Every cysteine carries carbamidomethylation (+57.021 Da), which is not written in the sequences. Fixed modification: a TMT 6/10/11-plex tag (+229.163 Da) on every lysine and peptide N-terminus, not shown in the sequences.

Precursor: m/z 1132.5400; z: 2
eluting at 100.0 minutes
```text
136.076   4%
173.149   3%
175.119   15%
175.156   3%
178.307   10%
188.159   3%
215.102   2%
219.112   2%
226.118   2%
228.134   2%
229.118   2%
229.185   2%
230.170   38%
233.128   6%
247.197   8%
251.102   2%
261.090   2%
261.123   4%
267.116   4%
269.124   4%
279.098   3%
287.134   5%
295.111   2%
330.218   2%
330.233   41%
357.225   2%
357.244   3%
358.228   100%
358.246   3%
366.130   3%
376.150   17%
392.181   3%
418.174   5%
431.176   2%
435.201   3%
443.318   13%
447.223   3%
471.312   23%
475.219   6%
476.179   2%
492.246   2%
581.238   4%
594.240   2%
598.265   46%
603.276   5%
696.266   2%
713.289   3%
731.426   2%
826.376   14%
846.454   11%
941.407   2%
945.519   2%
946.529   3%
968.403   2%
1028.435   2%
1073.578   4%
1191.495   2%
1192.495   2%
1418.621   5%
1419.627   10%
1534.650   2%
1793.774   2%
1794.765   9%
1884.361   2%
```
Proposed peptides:
  QIPYDVQYSDIDYMER (confident, 99%)
PTMs: only the fixed ones; Explained intensity: 83%; Bond coverage: 13 of 15; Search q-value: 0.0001; From protein: Sucrase-isomaltase, intestinal (Mgam, A0A571BF69); Species: Mus musculus; Measured neutral mass: 2263.065 Da
Assignments: Y immonium = 136.076; y1 = 175.119; int(DV) = 215.102; int(VQ) = 228.134; int(DI) = 229.118; whole tag = 230.170; int(PY-CO) = 233.128; int(YS) = 251.102; int(ME) = 261.090; int(PY) = 261.123; int(YM-CO) = 267.116; int(YD) = 279.098; y2-NH3 = 287.134; int(YM) = 295.111; a1 = 330.233; b1 = 358.228; int(YSD) = 366.130; int(PYD) = 376.150; int(IDY) = 392.181; y3-NH3 = 418.174; int(SDID) = 431.176; y3 = 435.201; a2 = 443.318; b2 = 471.312; int(PYDV) = 475.219; y4-NH3 = 581.238; y4 = 598.265; int(PYDVQ) = 603.276; y5-NH3 = 696.266; y5 = 713.289; b4 = 731.426; y6 = 826.376; b5 = 846.454; y7 = 941.407; b6 = 945.519; y8 = 1028.435; b7 = 1073.578; y9 = 1191.495; y9 13C = 1192.495; y11 = 1418.621; y14 = 1793.774

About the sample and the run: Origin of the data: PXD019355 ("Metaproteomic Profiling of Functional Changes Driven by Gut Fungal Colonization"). Species sampled: Mus musculus. The sample: material: jejunal tissue. Digestion protease: trypsin. For these measurements the instrument was Orbitrap Fusion Lumos and fragmentation was done by HCD.